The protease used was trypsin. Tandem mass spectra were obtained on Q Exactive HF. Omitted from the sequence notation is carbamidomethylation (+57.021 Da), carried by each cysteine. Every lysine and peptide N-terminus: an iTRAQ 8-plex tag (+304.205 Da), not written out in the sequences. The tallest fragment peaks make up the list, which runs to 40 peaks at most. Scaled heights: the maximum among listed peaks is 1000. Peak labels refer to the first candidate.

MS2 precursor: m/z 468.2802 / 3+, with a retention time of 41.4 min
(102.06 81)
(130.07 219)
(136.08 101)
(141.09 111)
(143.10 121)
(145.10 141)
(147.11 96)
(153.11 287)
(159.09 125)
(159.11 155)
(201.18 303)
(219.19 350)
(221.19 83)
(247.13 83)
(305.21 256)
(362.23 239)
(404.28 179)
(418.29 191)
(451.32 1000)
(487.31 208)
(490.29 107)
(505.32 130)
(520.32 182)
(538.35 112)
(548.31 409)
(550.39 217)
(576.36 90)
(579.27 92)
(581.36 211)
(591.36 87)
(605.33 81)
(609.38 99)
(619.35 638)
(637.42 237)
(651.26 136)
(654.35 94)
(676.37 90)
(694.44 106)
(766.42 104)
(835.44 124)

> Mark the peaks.
- 451.32: y1 +K
- 550.39: y2 +V
- 637.42: y3 +S
- 362.23: b1 +G
- 548.31: b2 +W
- 619.35: b3 +A
- 766.42: b4 +F
- 835.44: b5-H2O
- 520.32: a2
- 591.36: a3
- 159.09: Imm-W

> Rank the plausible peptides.
GWAFSVK (0.99)

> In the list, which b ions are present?
b1, b2, b3 and b4.